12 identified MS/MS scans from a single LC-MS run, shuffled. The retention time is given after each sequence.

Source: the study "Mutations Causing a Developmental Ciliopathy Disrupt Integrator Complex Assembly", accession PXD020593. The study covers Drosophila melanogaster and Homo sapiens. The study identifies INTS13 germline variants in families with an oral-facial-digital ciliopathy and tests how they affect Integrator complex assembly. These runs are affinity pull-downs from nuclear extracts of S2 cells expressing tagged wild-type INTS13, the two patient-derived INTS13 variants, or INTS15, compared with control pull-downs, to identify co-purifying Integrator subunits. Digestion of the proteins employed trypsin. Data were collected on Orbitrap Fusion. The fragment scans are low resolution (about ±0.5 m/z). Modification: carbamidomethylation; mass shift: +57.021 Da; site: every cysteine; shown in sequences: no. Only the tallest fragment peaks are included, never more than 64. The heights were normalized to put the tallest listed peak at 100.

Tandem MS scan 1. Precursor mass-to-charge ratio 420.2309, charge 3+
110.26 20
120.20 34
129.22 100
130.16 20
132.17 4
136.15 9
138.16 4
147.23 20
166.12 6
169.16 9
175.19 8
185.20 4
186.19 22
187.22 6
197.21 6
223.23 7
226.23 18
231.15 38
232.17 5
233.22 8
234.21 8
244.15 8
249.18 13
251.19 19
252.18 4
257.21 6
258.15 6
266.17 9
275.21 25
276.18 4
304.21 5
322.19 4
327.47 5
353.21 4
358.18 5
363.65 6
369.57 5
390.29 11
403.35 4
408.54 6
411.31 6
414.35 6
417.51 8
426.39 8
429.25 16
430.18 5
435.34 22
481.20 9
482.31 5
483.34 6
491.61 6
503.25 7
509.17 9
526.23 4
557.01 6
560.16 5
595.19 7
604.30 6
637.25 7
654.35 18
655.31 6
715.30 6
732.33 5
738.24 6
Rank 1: EFLHQTLDKK
Estimated confidence: 0.99
Other contenders: -
Marked peaks:
| m/z | ion |
|---|---|
| 110.26 | imm H |
| 120.20 | imm F |
| 129.22 | y1-18 |
| 147.23 | y1 |
| 249.18 | a2 |
| 275.21 | y2 |
| 390.29 | y3 or b3 |
| 435.34 | y7(2+) or b7(2+) |
| 503.25 | y4 |
| 509.17 | b4-18 |
| 604.30 | y5 |
Elution time: 12.6 minutes

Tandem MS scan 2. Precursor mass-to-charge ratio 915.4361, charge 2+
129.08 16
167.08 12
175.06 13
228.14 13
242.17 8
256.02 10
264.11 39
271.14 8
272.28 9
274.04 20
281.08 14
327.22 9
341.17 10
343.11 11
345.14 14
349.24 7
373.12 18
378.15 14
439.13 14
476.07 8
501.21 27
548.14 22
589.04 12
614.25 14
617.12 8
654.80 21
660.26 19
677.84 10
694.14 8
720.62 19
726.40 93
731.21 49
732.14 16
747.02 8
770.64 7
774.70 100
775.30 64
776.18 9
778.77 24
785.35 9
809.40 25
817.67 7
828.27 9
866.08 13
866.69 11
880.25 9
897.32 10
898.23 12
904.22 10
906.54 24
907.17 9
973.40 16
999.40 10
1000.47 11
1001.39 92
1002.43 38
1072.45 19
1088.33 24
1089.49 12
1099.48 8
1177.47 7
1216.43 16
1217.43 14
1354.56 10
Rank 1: ASDVQIKDFNGTDYTR
Estimated confidence: 0.99
Other contenders: -
Marked peaks:
| m/z | ion |
|---|---|
| 175.06 | y1 |
| 256.02 | b3-18 |
| 274.04 | b3 |
| 345.14 | a4 |
| 373.12 | b4 |
| 439.13 | y3 |
| 501.21 | b5 |
| 614.25 | b6 |
| 694.14 | y6-18 |
| 778.77 | y13(2+) |
| 906.54 | p-18(2+) |
| 973.40 | y8 |
| 1088.33 | y9 |
| 1089.49 | y9+i |
| 1216.43 | y10 |
| 1217.43 | y10+i |
Elution time: 17.7 minutes

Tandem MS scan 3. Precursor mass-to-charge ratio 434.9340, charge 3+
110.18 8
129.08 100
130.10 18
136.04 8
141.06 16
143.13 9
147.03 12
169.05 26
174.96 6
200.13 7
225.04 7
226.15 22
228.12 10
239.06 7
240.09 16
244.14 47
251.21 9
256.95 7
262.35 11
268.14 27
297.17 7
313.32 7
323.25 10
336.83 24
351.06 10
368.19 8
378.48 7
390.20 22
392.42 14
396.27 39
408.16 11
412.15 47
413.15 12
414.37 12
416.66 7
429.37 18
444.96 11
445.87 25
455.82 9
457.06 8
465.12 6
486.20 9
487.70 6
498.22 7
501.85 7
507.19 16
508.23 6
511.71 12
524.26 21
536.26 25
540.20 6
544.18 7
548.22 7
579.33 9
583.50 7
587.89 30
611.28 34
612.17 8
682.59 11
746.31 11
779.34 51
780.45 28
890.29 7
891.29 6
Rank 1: KPAVQPAAKPAPK
Estimated confidence: 0.99
Other contenders: -
Marked peaks:
| m/z | ion |
|---|---|
| 129.08 | y1-18 |
| 147.03 | y1 |
| 226.15 | b2 |
| 244.14 | y2 |
| 368.19 | a4 |
| 390.20 | y8(2+) |
| 392.42 | y12(3+) |
| 396.27 | b4 |
| 412.15 | y4 |
| 413.15 | y4+i |
| 507.19 | b5-17 |
| 508.23 | b5-17+i |
| 524.26 | b5 |
| 540.20 | y5 |
| 587.89 | y12(2+) |
| 611.28 | y6 |
| 612.17 | y6+i |
| 779.34 | y8 |
| 780.45 | y8+i |
Elution time: 9.0 minutes

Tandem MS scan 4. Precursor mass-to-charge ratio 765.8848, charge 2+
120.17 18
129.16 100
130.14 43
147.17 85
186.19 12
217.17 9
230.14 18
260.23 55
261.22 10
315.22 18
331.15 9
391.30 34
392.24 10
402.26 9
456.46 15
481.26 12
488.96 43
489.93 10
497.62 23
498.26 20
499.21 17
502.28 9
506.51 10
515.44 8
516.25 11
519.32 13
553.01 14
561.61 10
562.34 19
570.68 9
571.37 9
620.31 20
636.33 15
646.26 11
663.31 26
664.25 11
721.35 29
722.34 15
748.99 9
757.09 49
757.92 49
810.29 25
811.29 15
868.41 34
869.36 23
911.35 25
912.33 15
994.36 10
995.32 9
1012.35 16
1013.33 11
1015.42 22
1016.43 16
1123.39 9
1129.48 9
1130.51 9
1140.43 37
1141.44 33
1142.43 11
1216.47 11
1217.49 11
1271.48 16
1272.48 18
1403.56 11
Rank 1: KGESNFFTTQMIK
Estimated confidence: 0.99
Other contenders: -
Marked peaks:
| m/z | ion |
|---|---|
| 120.17 | imm F |
| 129.16 | y1-18 |
| 147.17 | y1 |
| 186.19 | b2 |
| 260.23 | y2 |
| 315.22 | b3 |
| 391.30 | y3 |
| 392.24 | y3+i |
| 402.26 | b4 |
| 498.26 | b5-18 |
| 502.28 | y4-17 |
| 516.25 | b5 |
| 519.32 | y4 |
| 620.31 | y5 |
| 646.26 | b6-17 |
| 663.31 | b6 |
| 664.25 | b6+i |
| 721.35 | y6 |
| 722.34 | y6+i |
| 757.09 | p-18(2+) |
| 810.29 | b7 |
| 811.29 | b7+i |
| 868.41 | y7 |
| 869.36 | y7+i |
| 911.35 | b8 |
| 912.33 | b8+i |
| 994.36 | b9-18 |
| 1012.35 | b9 |
| 1013.33 | b9+i |
| 1015.42 | y8 |
| 1016.43 | y8+i |
| 1123.39 | b10-17 |
| 1129.48 | y9 |
| 1140.43 | b10 |
| 1141.44 | b10+i |
| 1216.47 | y10 |
| 1271.48 | b11 |
Elution time: 20.1 minutes

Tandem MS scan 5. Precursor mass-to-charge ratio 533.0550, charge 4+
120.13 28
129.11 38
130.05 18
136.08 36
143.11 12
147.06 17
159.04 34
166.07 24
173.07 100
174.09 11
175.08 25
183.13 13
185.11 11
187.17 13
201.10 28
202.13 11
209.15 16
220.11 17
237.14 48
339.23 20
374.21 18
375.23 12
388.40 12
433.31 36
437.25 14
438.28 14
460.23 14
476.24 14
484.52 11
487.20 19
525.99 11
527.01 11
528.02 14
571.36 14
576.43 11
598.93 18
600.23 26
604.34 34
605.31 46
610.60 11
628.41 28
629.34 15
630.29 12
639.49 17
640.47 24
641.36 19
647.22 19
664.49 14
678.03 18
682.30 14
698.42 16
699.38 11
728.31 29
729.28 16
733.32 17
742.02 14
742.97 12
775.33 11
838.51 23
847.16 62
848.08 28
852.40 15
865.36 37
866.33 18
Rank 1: SLVHPLQVNYIHQLIQAR
Estimated confidence: 0.99
Other contenders: -
Marked peaks:
| m/z | ion |
|---|---|
| 136.08 | imm Y |
| 173.07 | a2 |
| 175.08 | y1 |
| 201.10 | b2 |
| 374.21 | y3 |
| 388.40 | b7(2+) |
| 433.31 | y7(2+) |
| 437.25 | b4 |
| 487.20 | y4 |
| 571.36 | y9(2+) |
| 576.43 | b10(2+) |
| 600.23 | y5 |
| 628.41 | y10(2+) |
| 647.22 | b6 |
| 678.03 | y11(2+) |
| 728.31 | y6 |
| 729.28 | y6+i |
| 742.02 | y12(2+) |
| 775.33 | b7 |
| 847.16 | y14(2+) |
| 865.36 | y7 |
| 866.33 | y7+i |
Elution time: 25.2 minutes

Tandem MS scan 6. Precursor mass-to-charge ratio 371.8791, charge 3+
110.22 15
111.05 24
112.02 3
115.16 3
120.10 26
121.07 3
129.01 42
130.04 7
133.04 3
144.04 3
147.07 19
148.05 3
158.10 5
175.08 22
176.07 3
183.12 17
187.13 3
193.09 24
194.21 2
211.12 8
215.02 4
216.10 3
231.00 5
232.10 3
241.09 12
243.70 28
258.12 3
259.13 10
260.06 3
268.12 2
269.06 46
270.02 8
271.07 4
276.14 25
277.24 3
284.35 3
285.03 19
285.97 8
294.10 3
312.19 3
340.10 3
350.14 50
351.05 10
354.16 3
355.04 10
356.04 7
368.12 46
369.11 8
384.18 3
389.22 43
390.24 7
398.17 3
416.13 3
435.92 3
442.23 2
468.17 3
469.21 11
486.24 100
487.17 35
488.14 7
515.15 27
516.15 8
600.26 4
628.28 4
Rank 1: HMVFLPLTR
Estimated confidence: 0.99
Other contenders: -
Marked peaks:
| m/z | ion |
|---|---|
| 120.10 | imm F |
| 175.08 | y1 |
| 241.09 | a2 |
| 243.70 | y4(2+) |
| 259.13 | y2-17 |
| 269.06 | b2 |
| 276.14 | y2 |
| 340.10 | a3 |
| 350.14 | b3-18 |
| 351.05 | b3-18+i |
| 368.12 | b3 |
| 369.11 | b3+i |
| 389.22 | y3 |
| 390.24 | y3+i |
| 469.21 | y4-17 |
| 486.24 | y4 |
| 487.17 | y4+i |
| 515.15 | b4 |
| 516.15 | b4+i |
| 628.28 | b5 |
Elution time: 22.5 minutes

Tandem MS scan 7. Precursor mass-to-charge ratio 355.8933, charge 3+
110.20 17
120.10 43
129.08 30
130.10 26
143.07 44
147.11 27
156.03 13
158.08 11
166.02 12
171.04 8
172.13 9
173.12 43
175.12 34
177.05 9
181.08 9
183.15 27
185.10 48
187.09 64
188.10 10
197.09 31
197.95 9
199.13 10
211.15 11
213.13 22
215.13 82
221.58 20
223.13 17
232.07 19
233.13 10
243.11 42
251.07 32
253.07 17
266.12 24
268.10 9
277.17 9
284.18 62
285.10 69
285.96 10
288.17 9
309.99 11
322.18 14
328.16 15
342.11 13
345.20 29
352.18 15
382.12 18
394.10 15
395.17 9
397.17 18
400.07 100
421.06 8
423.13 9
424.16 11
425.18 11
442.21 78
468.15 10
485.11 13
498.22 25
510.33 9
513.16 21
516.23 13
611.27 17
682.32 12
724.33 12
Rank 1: VLELLTIHK
Estimated confidence: 0.99
Other contenders: -
Marked peaks:
| m/z | ion |
|---|---|
| 110.20 | imm H |
| 129.08 | y1-18 |
| 147.11 | y1 |
| 185.10 | a2 |
| 213.13 | b2 |
| 266.12 | y2-18 |
| 284.18 | y2 |
| 342.11 | b3 |
| 397.17 | y3 |
| 498.22 | y4 |
| 611.27 | y5 |
| 724.33 | y6 |
Elution time: 21.5 minutes

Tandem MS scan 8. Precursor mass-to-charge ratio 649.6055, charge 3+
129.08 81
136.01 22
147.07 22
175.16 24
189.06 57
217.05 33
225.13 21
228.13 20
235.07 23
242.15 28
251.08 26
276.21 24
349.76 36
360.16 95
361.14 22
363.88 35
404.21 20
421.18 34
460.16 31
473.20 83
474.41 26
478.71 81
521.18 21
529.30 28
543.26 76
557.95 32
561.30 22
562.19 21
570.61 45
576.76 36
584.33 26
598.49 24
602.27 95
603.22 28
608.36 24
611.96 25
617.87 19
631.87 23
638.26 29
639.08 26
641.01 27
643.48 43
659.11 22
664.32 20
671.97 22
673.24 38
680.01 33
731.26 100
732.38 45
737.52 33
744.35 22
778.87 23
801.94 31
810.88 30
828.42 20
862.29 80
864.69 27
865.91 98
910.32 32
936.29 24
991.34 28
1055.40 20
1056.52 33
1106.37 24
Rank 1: SEKDEHDDEMEELGQR
Estimated confidence: 0.99
Other contenders: -
Marked peaks:
| m/z | ion |
|---|---|
| 175.16 | y1 |
| 189.06 | a2 |
| 217.05 | b2 |
| 360.16 | y3 |
| 361.14 | y3+i |
| 363.88 | b6(2+) |
| 421.18 | b7(2+) |
| 460.16 | b4 |
| 473.20 | y4 |
| 478.71 | b8(2+) |
| 543.26 | b9(2+) |
| 584.33 | y5-18 |
| 602.27 | y5 |
| 603.22 | y5+i |
| 643.48 | p-18(3+) |
| 664.32 | b11-18(2+) |
| 673.24 | b11(2+) |
| 680.01 | y11(2+) |
| 731.26 | y6 |
| 732.38 | y6+i |
| 737.52 | b12(2+) |
| 744.35 | y12(2+) |
| 801.94 | y13(2+) |
| 862.29 | y7 |
| 865.91 | y14(2+) |
| 991.34 | y8 |
| 1106.37 | y9 |
Elution time: 12.6 minutes

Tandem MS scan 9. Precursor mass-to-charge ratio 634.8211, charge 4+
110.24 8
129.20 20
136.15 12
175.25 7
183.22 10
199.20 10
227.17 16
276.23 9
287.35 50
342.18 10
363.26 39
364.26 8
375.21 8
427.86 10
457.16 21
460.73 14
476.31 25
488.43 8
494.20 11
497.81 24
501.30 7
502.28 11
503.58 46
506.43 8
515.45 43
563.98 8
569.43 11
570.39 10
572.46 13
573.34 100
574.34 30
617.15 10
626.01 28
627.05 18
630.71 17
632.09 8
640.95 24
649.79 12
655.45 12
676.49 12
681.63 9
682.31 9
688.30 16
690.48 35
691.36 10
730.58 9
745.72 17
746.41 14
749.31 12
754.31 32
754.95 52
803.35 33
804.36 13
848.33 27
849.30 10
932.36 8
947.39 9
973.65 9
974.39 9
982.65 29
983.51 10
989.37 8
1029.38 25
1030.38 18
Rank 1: KDKFPNYLHHVQPEDDPLSTR
Estimated confidence: 0.99
Other contenders: -
Marked peaks:
| m/z | ion |
|---|---|
| 110.24 | imm H |
| 136.15 | imm Y |
| 175.25 | y1 |
| 276.23 | y2 |
| 287.35 | y5(2+) |
| 363.26 | y3 |
| 364.26 | y3+i |
| 476.31 | y4 |
| 501.30 | b4-18 |
| 502.28 | b4-17 |
| 503.58 | b12(3+) or b8(2+) |
| 506.43 | y9-18(2+) |
| 515.45 | y9(2+) |
| 572.46 | b9(2+) |
| 573.34 | y5 |
| 574.34 | y5+i |
| 640.95 | b10(2+) |
| 688.30 | y6 |
| 690.48 | b11(2+) |
| 754.31 | b12(2+) or b19(3+) |
| 803.35 | y7 |
| 804.36 | y7+i |
| 932.36 | y8 |
| 973.65 | b16-18(2+) |
| 982.65 | b16(2+) |
| 989.37 | b8-17 |
| 1029.38 | y9 |
| 1030.38 | y9+i |
Elution time: 17.4 minutes

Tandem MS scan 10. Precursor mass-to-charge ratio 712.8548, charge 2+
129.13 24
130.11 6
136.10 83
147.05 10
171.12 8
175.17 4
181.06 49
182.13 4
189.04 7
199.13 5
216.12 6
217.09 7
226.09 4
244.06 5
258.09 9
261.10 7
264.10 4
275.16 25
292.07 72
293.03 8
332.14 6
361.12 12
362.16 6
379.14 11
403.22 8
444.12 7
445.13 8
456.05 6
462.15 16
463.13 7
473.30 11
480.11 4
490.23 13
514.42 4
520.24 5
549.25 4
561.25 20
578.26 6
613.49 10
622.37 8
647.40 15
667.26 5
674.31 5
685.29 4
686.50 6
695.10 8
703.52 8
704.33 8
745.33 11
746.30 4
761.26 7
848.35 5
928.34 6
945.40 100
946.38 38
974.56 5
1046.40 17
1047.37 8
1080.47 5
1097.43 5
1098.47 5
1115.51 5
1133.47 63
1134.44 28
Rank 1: YQSTPSSIASAANK
Estimated confidence: 0.99
Other contenders: -
Marked peaks:
| m/z | ion |
|---|---|
| 129.13 | y1-18 |
| 147.05 | y1 |
| 244.06 | y2-17 |
| 261.10 | y2 |
| 264.10 | a2 |
| 275.16 | b2-17 |
| 292.07 | b2 |
| 332.14 | y3 |
| 361.12 | b3-18 |
| 379.14 | b3 |
| 403.22 | y4 |
| 462.15 | b4-18 |
| 473.30 | y10(2+) |
| 480.11 | b4 |
| 490.23 | y5 |
| 549.25 | a5 |
| 561.25 | y6 |
| 674.31 | y7 |
| 761.26 | y8 |
| 848.35 | y9 |
| 928.34 | y10-17 |
| 945.40 | y10 |
| 946.38 | y10+i |
| 1046.40 | y11 |
| 1047.37 | y11+i |
| 1115.51 | y12-18 |
| 1133.47 | y12 |
| 1134.44 | y12+i |
Elution time: 14.1 minutes

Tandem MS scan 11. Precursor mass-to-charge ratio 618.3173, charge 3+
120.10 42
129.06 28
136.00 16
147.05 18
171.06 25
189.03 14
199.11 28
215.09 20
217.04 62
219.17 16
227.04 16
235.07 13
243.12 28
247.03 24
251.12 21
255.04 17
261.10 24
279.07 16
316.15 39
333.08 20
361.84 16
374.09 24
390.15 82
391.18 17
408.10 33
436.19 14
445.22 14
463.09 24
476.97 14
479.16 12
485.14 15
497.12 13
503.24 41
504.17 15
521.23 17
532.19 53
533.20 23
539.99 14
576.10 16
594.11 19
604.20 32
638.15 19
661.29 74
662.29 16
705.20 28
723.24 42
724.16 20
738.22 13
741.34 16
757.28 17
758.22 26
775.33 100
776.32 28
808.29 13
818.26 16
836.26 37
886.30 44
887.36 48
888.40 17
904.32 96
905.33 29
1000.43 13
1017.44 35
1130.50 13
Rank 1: TDVFMELLENGTIGSVK
Estimated confidence: 0.99
Other contenders: -
Marked peaks:
| m/z | ion |
|---|---|
| 120.10 | imm F |
| 129.06 | y1-18 |
| 147.05 | y1 |
| 189.03 | a2 |
| 217.04 | b2 |
| 316.15 | b3 |
| 333.08 | y3 |
| 390.15 | y4 |
| 391.18 | y4+i |
| 463.09 | b4 |
| 503.24 | y5 |
| 504.17 | y5+i |
| 539.99 | b9(2+) |
| 576.10 | b5-18 |
| 594.11 | b5 |
| 604.20 | y6 |
| 661.29 | y7 |
| 662.29 | y7+i |
| 705.20 | b6-18 |
| 723.24 | b6 |
| 724.16 | b6+i |
| 757.28 | y8-18 |
| 775.33 | y8 |
| 776.32 | y8+i |
| 808.29 | a7 |
| 818.26 | b7-18 |
| 836.26 | b7 |
| 904.32 | y9 |
| 905.33 | y9+i |
| 1000.43 | y10-17 |
| 1017.44 | y10 |
| 1130.50 | y11 |
Elution time: 36.1 minutes

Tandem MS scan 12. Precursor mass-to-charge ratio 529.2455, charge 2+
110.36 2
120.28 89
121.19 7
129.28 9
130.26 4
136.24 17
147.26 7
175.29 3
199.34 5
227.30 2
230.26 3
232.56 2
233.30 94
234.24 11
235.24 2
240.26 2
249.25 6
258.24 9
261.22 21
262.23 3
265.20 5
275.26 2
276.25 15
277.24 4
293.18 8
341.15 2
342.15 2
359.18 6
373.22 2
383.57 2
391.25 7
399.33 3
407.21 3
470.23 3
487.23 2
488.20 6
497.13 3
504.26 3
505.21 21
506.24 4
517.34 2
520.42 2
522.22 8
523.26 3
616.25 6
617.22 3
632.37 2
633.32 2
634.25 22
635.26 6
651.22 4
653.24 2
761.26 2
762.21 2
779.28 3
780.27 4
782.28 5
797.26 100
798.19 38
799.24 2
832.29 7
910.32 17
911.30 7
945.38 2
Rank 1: FLYENDEK
Estimated confidence: 0.99
Other contenders: -
Marked peaks:
| m/z | ion |
|---|---|
| 129.28 | y1-18 |
| 136.24 | imm Y |
| 147.26 | y1 |
| 233.30 | a2 |
| 258.24 | y2-18 |
| 261.22 | b2 |
| 276.25 | y2 |
| 373.22 | y3-18 |
| 391.25 | y3 |
| 487.23 | y4-18 |
| 488.20 | y4-17 |
| 505.21 | y4 |
| 506.24 | y4+i |
| 616.25 | y5-18 |
| 634.25 | y5 |
| 635.26 | y5+i |
| 779.28 | y6-18 |
| 780.27 | y6-17 |
| 782.28 | b6 |
| 797.26 | y6 |
| 798.19 | y6+i |
| 910.32 | y7 |
Elution time: 15.5 minutes